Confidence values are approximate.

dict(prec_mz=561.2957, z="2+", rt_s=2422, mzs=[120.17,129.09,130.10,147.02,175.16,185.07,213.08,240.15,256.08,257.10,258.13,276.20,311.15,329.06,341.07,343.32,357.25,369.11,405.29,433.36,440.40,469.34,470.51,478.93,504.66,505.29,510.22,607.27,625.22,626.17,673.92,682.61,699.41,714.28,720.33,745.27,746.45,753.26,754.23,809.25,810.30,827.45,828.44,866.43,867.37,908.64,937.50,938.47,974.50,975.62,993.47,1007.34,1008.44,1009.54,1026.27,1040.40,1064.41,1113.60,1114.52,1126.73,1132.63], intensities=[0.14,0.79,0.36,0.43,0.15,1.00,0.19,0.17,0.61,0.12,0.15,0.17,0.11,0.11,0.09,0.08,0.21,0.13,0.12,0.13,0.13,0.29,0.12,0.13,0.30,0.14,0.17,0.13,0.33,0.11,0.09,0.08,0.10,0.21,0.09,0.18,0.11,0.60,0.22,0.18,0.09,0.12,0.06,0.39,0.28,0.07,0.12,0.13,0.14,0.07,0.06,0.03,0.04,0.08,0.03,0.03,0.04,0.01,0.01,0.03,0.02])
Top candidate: (ac)-AAALKDSFEK [secure, 99%]
Chemical formula: C50H80N12O17
Theoretical neutral mass: 1120.5764 Da
Mass error: +0.4 ppm
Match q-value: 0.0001
From protein: Receptor expression-enhancing protein (reep5.L, Q3KQ84)
Precursor neutral mass: 1120.577 Da
Order not fixed by the main ion series: none
Labelled peaks:
120.17: imm F
129.09: y1-H2O+
147.02: y1+
185.07: b2+
256.08: b3+
258.13: y2-H2O+
276.20: y2+
369.11: b4+
504.66: y9++
510.22: y4+
607.27: y5-H2O+
625.22: y5+
626.17: y5+ iso1
699.41: b7+
753.26: y6+
754.23: y6+ iso1
866.43: y7+
937.50: y8+
1008.44: y9+

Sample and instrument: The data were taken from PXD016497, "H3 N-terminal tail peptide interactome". Sample from Xenopus laevis. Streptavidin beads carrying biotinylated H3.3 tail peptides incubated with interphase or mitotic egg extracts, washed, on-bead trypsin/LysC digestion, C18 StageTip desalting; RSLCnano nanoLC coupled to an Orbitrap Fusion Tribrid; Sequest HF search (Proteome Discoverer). Sample details: material: egg extract; extract: biotinylated H3.3 N-terminal tail peptide pull-down, streptavidin beads. Digestion of the proteins employed trypsin. Fragmented using HCD. The fragment scans are low resolution (about ±0.5 m/z).